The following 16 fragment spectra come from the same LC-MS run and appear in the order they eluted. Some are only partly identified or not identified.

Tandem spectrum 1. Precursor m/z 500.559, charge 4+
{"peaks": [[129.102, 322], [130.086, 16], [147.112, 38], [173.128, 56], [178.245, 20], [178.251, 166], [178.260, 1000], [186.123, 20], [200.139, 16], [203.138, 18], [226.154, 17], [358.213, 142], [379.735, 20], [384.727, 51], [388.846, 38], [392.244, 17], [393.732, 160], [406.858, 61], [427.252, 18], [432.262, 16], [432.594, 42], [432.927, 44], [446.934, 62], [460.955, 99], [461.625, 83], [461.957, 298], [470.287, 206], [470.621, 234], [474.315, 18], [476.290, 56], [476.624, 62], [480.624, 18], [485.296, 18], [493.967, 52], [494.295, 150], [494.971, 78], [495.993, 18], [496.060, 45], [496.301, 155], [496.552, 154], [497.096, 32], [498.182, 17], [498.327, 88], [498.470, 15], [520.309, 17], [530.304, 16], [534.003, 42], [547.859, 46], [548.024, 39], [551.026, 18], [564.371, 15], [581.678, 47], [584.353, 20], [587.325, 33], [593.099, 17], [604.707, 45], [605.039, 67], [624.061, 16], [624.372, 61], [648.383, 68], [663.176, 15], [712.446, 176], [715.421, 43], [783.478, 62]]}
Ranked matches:
#1 KKAAGAGKVTKSAQKAQKAK (0.65)
Fragment ions: 147.112 -> y1 | 581.678 -> y18+++ | 624.372 -> y19+++ | 129.102 -> b2++ | 200.139 -> b4++ | 584.353 -> b7 | 712.446 -> b8 | 130.086 -> y1-NH3 | 496.060 -> precursor-H2O++++ | 496.301 -> precursor-NH3++++ | 496.552 -> precursor-NH3++++ isotope

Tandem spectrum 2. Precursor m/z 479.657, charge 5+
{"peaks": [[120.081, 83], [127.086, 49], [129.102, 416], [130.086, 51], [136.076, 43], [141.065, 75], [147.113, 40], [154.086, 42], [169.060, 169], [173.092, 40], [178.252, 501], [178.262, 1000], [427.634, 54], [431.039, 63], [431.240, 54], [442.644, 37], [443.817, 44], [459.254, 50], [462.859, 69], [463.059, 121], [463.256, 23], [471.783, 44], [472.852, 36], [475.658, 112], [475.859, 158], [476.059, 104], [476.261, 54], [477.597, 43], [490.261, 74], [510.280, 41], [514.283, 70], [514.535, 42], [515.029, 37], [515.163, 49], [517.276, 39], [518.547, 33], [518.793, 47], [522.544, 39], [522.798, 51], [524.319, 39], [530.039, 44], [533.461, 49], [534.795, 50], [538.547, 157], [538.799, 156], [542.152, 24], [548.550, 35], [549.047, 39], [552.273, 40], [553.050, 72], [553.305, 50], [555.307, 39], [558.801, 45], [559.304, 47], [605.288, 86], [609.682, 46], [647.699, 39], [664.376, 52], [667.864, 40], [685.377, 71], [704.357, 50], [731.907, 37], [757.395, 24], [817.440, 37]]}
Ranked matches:
#1 EGGPNNHLLKNM[Oxidation]KKIVDQNTK (0.90)
PTMs: oxidation on M12
Fragment ions: 147.113 -> y1 | 490.261 -> y4 | 605.288 -> y5 | 704.357 -> y6 | 817.440 -> y7 | 667.864 -> y11++ | 731.907 -> y12++ | 685.377 -> y17+++ | 431.039 -> y18^5 | 129.102 -> y1-H2O | 130.086 -> y1-NH3 | 173.092 -> y3-NH3++ | 169.060 -> b2-H2O | 476.059 -> precursor-H2O^5 | 431.240 -> y18^5 isotope | 476.261 -> precursor-H2O^5 isotope

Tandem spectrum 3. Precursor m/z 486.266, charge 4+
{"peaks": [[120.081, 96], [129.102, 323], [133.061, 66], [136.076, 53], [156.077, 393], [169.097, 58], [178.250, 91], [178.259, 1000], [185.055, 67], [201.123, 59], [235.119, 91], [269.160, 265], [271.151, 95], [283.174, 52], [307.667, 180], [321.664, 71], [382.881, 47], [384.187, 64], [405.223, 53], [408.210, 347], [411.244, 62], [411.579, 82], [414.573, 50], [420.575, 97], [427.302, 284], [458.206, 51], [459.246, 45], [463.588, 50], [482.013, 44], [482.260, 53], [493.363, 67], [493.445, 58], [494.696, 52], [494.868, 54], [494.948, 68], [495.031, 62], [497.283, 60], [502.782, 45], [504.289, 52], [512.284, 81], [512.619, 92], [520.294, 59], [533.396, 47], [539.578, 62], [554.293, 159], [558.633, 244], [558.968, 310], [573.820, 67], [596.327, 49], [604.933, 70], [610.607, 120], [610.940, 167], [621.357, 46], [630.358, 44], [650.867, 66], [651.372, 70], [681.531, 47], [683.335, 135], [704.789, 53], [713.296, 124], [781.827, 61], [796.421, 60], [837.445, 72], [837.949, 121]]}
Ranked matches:
#1 KDFLSSLRLLQQEDIH (0.90)
PTMs: none
Fragment ions: 156.077 -> y1 | 269.160 -> y2 | 384.187 -> y3 | 520.294 -> b13+++ | 837.445 -> b14++ | 558.633 -> b14+++ | 596.327 -> b15+++ | 120.081 -> F immonium | 558.968 -> b14+++ isotope | 837.949 -> b14++ isotope

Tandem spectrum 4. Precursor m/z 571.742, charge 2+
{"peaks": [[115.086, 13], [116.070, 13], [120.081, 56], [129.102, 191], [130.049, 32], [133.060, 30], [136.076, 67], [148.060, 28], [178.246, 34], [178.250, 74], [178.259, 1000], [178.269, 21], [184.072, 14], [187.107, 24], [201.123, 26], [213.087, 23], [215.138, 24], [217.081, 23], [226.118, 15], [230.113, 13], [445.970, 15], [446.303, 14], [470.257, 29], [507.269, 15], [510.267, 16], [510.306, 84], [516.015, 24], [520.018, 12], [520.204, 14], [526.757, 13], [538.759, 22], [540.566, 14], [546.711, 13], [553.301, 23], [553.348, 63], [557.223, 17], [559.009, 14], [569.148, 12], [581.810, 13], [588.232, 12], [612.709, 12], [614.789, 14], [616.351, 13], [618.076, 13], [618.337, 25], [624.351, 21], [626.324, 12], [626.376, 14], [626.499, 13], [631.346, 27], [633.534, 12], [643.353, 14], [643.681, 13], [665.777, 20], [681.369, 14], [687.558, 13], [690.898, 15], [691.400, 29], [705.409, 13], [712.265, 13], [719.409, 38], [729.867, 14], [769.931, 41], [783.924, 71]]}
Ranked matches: none found

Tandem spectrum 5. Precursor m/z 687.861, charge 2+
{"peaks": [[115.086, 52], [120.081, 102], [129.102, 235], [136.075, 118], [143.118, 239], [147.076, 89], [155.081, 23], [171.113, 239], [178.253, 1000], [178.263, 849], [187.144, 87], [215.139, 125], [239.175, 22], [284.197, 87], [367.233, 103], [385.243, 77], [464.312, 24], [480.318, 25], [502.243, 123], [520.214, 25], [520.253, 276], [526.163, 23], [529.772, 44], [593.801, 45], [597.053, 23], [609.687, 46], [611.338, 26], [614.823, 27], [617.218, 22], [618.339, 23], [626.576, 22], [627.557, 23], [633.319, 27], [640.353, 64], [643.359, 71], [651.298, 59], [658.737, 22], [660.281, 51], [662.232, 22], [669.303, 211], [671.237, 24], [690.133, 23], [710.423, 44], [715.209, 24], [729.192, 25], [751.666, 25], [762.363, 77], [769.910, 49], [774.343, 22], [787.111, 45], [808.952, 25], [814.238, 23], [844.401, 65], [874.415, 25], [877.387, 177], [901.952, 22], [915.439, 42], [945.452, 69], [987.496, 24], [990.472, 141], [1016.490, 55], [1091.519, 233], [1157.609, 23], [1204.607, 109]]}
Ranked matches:
#1 AVLTIDEKGTEAAG (0.99)
PTMs: none
Fragment ions: 147.076 -> y2 | 633.319 -> y7 | 762.363 -> y8 | 877.387 -> y9 | 990.472 -> y10 | 1091.519 -> y11 | 1204.607 -> y12 | 171.113 -> b2 | 284.197 -> b3 | 385.243 -> b4 | 1157.609 -> b11 | 614.823 -> b12++ | 593.801 -> y12-H2O++ | 367.233 -> b4-H2O | 480.318 -> b5-H2O | 143.118 -> a2

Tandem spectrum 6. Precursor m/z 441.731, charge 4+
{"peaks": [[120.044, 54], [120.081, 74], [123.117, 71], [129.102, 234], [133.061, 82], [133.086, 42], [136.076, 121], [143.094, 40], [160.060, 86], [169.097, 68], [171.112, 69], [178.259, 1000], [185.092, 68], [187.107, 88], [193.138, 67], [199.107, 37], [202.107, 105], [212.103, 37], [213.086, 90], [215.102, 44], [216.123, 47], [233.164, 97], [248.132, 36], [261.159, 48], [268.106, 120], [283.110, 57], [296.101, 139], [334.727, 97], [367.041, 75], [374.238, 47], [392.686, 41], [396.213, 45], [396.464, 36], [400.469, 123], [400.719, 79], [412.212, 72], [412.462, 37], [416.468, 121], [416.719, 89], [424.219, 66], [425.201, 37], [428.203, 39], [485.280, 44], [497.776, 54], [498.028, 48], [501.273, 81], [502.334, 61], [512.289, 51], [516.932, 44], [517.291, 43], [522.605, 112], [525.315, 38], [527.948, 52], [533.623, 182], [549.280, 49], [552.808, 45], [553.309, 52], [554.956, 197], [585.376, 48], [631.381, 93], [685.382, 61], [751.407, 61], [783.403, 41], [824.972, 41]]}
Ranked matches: no confident match

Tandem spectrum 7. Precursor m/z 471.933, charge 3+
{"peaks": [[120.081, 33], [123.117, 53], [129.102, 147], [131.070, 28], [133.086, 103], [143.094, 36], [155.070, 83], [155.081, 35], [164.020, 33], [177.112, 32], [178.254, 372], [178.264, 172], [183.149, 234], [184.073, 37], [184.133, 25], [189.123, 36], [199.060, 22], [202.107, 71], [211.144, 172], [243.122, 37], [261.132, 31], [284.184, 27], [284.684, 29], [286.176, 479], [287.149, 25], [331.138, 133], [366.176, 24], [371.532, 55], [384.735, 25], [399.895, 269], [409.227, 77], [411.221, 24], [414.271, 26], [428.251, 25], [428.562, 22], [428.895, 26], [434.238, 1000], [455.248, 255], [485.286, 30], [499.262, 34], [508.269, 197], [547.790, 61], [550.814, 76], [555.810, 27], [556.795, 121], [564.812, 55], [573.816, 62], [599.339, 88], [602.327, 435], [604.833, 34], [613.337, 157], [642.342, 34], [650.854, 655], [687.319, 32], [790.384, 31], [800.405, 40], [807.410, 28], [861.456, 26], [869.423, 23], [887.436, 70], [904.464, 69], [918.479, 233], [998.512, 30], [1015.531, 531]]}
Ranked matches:
#1 LPGNFRDLSKPIG (0.95)
PTMs: none
Fragment ions: 189.123 -> y2 | 286.176 -> y3 | 414.271 -> y4 | 573.816 -> y10++ | 602.327 -> y11++ | 650.854 -> y12++ | 434.238 -> y12+++ | 211.144 -> b2 | 800.405 -> b7 | 564.812 -> b10++ | 613.337 -> b11++ | 642.342 -> y12-NH3++ | 555.810 -> b10-H2O++ | 183.149 -> a2 | 687.319 -> PGNFRD internal | 120.081 -> F immonium

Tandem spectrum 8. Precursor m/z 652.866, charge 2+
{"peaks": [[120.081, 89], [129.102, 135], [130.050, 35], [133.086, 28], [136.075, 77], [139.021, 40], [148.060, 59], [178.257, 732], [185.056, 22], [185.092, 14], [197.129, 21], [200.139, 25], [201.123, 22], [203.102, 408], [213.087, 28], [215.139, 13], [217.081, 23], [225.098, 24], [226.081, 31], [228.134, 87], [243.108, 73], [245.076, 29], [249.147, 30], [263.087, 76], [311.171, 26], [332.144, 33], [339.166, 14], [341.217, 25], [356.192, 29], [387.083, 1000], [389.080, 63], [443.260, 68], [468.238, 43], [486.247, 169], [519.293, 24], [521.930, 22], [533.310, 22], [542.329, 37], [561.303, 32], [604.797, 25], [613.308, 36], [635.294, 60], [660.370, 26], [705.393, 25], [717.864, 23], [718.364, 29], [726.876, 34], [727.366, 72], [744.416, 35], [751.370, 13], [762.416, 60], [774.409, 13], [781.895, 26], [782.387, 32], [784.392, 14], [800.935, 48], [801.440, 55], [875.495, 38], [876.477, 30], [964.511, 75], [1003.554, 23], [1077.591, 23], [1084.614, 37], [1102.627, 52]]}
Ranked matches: no confident match

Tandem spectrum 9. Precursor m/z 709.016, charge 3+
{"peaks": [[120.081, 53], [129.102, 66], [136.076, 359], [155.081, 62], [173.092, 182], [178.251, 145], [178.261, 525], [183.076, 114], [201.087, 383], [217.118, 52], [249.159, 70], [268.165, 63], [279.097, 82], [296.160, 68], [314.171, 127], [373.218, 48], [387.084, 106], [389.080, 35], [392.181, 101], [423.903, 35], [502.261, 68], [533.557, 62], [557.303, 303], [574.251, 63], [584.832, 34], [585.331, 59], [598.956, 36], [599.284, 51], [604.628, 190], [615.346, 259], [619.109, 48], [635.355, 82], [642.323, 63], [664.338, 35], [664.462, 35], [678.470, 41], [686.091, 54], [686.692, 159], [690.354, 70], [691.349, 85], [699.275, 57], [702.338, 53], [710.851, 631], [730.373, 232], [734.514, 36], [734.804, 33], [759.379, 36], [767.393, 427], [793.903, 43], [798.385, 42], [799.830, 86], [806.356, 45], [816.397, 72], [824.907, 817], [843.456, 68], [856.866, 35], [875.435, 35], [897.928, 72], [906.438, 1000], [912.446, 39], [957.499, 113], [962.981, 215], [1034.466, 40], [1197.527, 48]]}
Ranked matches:
#1 AELGESAPSPKGSSSAALNGPTP (0.60)
Fragment ions: 217.118 -> y2 | 604.628 -> y20+++ | 962.981 -> y21++ | 642.323 -> y21+++ | 201.087 -> b2 | 314.171 -> b3 | 906.438 -> b20++ | 183.076 -> b2-H2O | 296.160 -> b3-H2O | 897.928 -> b20-NH3++ | 173.092 -> a2

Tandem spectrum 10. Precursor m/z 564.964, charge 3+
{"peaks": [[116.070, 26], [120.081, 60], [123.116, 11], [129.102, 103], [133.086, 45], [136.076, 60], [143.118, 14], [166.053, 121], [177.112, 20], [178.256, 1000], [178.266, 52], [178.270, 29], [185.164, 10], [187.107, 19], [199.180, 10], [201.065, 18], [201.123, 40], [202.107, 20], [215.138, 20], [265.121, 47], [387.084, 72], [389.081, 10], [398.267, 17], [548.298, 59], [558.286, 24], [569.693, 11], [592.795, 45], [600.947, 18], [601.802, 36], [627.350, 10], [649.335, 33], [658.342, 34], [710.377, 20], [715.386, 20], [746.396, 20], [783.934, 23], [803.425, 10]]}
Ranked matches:
#1 IKYHFNPSQSILVM[Oxidation] (0.90)
PTMs: oxidation on M14
Fragment ions: 166.053 -> y1 | 265.121 -> y2 | 803.425 -> b6 | 558.286 -> b9++ | 601.802 -> b10++ | 658.342 -> b11++ | 201.123 -> y2-CH4SO | 592.795 -> b10-H2O++ | 649.335 -> b11-H2O++ | 120.081 -> F immonium | 136.076 -> Y immonium

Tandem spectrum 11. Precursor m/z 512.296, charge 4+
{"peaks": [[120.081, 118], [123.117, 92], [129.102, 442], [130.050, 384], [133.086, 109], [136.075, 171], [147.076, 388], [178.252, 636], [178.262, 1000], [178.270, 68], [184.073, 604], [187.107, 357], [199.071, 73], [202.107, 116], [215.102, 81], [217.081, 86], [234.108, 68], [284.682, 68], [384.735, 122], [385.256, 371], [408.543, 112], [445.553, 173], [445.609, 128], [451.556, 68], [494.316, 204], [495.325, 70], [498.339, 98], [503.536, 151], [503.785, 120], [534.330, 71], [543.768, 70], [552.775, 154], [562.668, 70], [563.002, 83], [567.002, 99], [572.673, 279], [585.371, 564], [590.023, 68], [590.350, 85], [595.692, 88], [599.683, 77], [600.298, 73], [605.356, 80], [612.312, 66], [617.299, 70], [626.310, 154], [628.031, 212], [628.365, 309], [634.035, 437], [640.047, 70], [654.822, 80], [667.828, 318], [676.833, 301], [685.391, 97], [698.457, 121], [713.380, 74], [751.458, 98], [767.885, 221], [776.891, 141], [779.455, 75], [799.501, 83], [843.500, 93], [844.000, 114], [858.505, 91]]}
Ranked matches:
#1 DVKEQIYKLAKKGLTPSQ (0.90)
PTMs: none
Fragment ions: 147.076 -> y1 | 234.108 -> y2 | 858.505 -> y8 | 215.102 -> b2 | 600.298 -> b5 | 713.380 -> b6 | 572.673 -> b15+++ | 634.035 -> b17+++ | 130.050 -> y1-NH3 | 217.081 -> y2-NH3 | 779.455 -> y14-NH3++ | 187.107 -> a2 | 685.391 -> a6 | 136.075 -> Y immonium
Probably mixed in: TTKDTYRHTFTLSLPRL/4 at m/z 513.28, with 385.256 -> y3 | 498.339 -> y4 | 585.371 -> y5 | 698.457 -> y6 | 799.501 -> y7

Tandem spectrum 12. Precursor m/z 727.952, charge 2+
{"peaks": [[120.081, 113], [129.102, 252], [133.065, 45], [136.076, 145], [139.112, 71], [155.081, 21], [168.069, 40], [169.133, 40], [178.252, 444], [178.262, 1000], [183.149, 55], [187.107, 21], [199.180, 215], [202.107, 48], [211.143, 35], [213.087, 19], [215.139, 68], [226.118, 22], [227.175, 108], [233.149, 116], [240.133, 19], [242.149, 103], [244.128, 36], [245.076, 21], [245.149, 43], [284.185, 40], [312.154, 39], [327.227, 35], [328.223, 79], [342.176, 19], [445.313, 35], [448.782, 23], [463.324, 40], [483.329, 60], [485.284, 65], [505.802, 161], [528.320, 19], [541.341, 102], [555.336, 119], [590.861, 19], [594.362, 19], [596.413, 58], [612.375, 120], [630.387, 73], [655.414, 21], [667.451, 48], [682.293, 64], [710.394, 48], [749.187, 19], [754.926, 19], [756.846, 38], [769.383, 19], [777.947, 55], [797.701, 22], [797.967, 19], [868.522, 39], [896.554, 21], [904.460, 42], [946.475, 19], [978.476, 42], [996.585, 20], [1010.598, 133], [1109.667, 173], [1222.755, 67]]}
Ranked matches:
#1 IQKILATGANVILT (0.99)
PTMs: none
Fragment ions: 233.149 -> y2 | 630.387 -> y6 | 242.149 -> b2 | 483.329 -> b4 | 596.413 -> b5 | 667.451 -> b6 | 896.554 -> b9 | 448.782 -> b9++ | 1010.598 -> b10 | 505.802 -> b10++ | 1109.667 -> b11 | 555.336 -> b11++ | 1222.755 -> b12 | 215.139 -> y2-H2O | 328.223 -> y3-H2O | 612.375 -> y6-H2O | 342.176 -> GANV internal

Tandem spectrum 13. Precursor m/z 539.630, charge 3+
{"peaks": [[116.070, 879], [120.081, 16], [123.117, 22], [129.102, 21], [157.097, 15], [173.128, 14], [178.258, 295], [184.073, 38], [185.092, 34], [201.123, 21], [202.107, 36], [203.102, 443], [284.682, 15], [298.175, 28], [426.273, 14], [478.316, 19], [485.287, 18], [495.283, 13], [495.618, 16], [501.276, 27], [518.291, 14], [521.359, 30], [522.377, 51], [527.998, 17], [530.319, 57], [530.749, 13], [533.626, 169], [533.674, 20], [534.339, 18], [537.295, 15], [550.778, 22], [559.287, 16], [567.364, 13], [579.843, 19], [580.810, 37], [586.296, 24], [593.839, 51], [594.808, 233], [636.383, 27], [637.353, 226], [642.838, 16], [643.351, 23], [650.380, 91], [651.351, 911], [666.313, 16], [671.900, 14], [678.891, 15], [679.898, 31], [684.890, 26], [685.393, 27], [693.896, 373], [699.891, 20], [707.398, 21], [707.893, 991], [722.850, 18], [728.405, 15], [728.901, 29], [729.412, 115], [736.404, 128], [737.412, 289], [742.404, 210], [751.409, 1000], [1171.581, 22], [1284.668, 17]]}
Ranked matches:
#1 DSGPRRYTIAALLSP (0.90)
PTMs: none
Fragment ions: 116.070 -> y1 | 203.102 -> y2 | 559.287 -> b10++ | 594.808 -> b11++ | 651.351 -> b12++ | 707.893 -> b13++ | 751.409 -> b14++ | 185.092 -> y2-H2O | 298.175 -> y3-H2O | 550.778 -> b10-NH3++ | 1171.581 -> b11-NH3 | 586.296 -> b11-NH3++ | 1284.668 -> b12-NH3 | 642.838 -> b12-NH3++ | 742.404 -> b14-H2O++ | 533.626 -> precursor-H2O+++ | 173.128 -> LS-CO internal | 201.123 -> LS internal

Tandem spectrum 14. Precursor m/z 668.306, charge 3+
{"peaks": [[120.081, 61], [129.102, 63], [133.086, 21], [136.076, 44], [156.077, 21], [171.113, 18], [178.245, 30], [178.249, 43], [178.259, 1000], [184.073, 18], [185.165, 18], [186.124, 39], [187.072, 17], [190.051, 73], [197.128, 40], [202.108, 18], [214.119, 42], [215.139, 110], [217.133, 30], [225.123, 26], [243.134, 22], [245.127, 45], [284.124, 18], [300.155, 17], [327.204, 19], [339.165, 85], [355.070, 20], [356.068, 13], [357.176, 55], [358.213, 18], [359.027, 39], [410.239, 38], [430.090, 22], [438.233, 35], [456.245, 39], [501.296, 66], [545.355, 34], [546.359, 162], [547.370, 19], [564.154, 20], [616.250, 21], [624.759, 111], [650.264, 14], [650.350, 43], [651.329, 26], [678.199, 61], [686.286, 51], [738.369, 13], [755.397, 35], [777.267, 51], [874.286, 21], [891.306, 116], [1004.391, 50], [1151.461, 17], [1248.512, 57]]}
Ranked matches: none found

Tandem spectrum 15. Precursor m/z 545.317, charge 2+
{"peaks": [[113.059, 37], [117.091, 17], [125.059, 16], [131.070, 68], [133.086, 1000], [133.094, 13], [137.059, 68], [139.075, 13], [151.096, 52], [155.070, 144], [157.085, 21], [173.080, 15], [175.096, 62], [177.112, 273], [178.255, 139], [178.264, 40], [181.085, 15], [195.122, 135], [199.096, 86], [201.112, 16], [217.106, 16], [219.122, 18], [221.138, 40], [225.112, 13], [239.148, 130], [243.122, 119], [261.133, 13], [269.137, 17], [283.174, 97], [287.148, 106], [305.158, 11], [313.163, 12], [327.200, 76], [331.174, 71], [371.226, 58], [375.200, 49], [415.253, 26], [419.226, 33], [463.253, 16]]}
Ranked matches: none found

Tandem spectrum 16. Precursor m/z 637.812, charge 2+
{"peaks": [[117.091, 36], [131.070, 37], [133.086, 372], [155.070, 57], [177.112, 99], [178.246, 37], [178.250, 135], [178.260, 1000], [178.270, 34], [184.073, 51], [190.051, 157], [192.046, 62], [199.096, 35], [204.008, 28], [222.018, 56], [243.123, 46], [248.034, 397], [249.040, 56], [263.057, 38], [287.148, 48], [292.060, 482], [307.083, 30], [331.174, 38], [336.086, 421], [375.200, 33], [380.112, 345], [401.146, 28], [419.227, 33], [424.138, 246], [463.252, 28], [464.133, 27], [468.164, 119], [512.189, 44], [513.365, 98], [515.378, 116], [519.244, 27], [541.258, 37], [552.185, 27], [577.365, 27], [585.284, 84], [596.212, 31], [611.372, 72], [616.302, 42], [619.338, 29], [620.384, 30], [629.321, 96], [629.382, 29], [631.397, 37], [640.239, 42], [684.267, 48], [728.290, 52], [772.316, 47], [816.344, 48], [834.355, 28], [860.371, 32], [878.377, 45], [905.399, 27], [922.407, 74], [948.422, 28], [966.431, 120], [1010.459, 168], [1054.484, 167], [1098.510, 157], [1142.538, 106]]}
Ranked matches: no confident match

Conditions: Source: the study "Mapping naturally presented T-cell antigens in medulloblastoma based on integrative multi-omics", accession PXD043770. In terms of species, the sample is from Homo sapiens. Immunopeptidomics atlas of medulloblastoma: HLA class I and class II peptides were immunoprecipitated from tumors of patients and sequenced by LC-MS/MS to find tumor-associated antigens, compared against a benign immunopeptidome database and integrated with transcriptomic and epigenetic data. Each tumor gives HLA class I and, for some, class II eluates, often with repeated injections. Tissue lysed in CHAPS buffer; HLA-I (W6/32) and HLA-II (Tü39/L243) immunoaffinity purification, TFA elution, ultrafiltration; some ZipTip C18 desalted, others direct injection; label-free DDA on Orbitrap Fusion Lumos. Sample details: material: brain tumor tissue; clinical group: medulloblastoma; extract: HLA class II immunoprecipitation (Tü39 and L243). The spectra come from peptides that were not subjected to protease digestion. The instrument was Orbitrap Fusion Lumos, and the fragmentation method was HCD.